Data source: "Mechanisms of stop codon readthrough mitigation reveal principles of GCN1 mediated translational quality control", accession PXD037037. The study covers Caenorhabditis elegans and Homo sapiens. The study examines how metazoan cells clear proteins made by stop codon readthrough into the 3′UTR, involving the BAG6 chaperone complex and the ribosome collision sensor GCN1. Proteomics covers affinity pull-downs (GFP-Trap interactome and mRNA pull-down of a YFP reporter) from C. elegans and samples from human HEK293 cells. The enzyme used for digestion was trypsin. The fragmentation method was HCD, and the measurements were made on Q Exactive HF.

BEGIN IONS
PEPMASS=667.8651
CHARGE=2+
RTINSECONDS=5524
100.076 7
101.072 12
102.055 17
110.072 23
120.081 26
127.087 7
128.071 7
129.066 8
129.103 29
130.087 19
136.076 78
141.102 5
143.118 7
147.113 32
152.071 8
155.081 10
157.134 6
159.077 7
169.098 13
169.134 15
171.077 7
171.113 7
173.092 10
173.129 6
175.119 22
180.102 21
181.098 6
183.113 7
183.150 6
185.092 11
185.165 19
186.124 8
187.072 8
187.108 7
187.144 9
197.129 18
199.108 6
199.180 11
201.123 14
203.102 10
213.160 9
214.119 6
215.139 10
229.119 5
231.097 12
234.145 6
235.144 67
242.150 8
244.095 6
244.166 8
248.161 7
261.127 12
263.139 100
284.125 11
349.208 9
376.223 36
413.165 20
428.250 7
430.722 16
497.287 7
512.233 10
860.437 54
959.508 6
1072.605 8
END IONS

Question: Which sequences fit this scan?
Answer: YVLVPADEVTTK
Match confidence: 99%

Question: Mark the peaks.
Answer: immonium E = 102.06, y1-H2O = 129.10, y1-NH3 = 130.09, immonium Y = 136.08, int PA-CO = 141.10, y1 = 147.11, int AD-CO = 159.08, int PA = 169.10, int VP-CO = 169.13, int VT-CO = 173.13, int VT-H2O = 183.11, int TT-H2O = 185.09, int VL-CO = 185.17, int AD = 187.07, int VP = 197.13, int VT = 201.12, int TT = 203.10, int VL = 213.16, int EV = 229.12, a2 = 235.14, y2 = 248.16, b2 = 263.14, int PAD = 284.13, y3 = 349.21, b3 = 376.22, int PADE = 413.17, y8++ = 430.72, int PADEV = 512.23, y8 = 860.44, y9 = 959.51